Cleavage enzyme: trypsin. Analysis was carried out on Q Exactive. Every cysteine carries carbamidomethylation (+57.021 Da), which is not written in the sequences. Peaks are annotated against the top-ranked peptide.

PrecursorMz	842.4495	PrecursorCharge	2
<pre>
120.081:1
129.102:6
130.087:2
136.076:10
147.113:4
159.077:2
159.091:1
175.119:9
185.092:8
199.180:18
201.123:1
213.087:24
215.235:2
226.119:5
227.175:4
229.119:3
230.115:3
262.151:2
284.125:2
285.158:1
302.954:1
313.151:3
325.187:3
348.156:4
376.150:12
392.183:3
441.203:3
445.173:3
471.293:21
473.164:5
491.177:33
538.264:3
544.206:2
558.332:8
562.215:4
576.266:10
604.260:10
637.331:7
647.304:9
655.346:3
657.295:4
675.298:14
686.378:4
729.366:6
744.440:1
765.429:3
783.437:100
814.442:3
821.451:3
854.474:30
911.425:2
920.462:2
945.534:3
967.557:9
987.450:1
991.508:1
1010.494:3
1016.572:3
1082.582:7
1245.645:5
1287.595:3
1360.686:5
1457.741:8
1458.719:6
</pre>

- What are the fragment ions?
  147.113 -> y1; 471.293 -> y4; 686.378 -> y7; 783.437 -> y8; 854.474 -> y9; 967.557 -> y10; 1082.582 -> y11; 1245.645 -> y12; 1360.686 -> y13; 729.366 -> y14^2; 227.175 -> b2; 129.102 -> y1-H2O; 130.087 -> y1-NH3; 765.429 -> y8-H2O; 199.180 -> a2; 159.077 -> int AS; 185.092 -> int SP; 201.123 -> int DL-CO; 213.087 -> int PD; 226.119 -> int PQ; 229.119 -> int DL; 313.151 -> int SPQ; 325.187 -> int PQV; 376.150 -> int PDY; 392.183 -> int YDL; 491.177 -> int PDYD; 538.264 -> int PGASPQ; 604.260 -> int PDYDL; 675.298 -> int PDYDLA; 136.076 -> imm. Y

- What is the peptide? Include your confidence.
  LIPDYDLAPGASPQVK
Assignment confidence: 0.99

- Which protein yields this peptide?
  Cytochrome P450 (FRAAL5490, Q0REI7), residues 396 to 411.

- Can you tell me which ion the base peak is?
  Peak m/z 783.437 -> y8: the last 8 residues (PGASPQVK), charge 1+.

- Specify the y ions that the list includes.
  y1, y4, y7, y8, y9, y10, y11, y12, y13 and y14.

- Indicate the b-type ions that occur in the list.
  b2.